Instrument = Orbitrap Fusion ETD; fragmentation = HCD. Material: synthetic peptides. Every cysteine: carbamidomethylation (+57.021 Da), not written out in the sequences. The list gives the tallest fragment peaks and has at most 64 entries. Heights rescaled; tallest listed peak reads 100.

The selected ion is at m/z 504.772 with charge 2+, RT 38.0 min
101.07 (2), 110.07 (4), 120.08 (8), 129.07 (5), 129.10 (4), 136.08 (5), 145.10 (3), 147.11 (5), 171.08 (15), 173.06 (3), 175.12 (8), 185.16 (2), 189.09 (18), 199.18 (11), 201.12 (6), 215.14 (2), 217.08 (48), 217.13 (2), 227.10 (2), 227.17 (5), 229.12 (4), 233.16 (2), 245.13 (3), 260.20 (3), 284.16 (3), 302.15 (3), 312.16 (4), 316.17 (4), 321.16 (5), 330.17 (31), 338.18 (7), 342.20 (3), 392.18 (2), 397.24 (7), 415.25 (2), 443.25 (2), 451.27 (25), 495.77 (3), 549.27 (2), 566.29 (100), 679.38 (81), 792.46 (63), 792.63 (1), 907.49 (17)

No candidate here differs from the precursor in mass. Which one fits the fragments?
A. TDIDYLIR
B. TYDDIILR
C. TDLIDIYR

Result: C, TDLIDIYR. The counts of b and y ions that match are 6 for A, 2 for B and 10 for C.

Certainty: 99%
Peak identities: imm(Y) 136.08, y1 175.12, a2 189.09, internal-LI-CO 199.18, internal-DL-CO 201.12, b2 217.08, internal-LI 227.17, internal-DL 229.12, b3-H2O 312.16, y2-NH3 321.16, b3 330.17, y2 338.18, internal-DLI 342.20, internal-DIY 392.18, a4 415.25, b4 443.25, y3 451.27, parent-H2O^2 495.77, y4-NH3 549.27, y4 566.29, y5 679.38, y6 792.46, y7 907.49